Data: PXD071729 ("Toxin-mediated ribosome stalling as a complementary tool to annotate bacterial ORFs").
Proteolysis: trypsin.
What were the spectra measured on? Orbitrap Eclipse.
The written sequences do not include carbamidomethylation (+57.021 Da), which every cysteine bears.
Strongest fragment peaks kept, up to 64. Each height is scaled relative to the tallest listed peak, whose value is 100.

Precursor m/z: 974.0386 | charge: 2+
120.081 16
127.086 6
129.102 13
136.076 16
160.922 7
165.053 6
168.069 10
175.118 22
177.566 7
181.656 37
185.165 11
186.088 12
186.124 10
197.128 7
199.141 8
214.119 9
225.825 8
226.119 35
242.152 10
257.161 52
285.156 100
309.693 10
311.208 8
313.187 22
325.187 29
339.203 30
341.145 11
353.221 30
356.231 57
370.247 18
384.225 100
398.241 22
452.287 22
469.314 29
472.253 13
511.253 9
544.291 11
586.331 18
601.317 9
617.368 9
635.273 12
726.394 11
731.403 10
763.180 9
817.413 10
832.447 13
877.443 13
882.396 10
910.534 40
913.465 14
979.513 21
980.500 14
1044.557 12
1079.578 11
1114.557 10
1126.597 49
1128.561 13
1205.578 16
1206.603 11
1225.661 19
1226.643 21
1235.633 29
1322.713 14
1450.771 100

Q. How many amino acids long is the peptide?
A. Residues: 19.

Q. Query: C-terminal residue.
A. K = lysine.

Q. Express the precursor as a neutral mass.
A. 1946.063 Da = 2 × (m/z − 1.00728).

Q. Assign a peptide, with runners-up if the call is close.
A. {"AGGVVIPQVFFTNSGQVVK": "confident"}

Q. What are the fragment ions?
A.
imm F	120.081
y1-H2O	129.102
b3	186.088
internal-GGV	214.119
a4	257.161
b4	285.156
internal-GGVV	313.187
internal-PQV	325.187
internal-IPQ	339.203
a5	356.231
b5	384.225
internal-PQVF	472.253
y6	617.368
y7	731.403
y8	832.447
y9	979.513
y10	1126.597
y11	1225.661
y13	1450.771

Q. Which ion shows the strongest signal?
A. Identity of m/z 285.156: b4 - the first 4 residues (AGGV), charge 1+.

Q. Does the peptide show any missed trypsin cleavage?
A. It has none.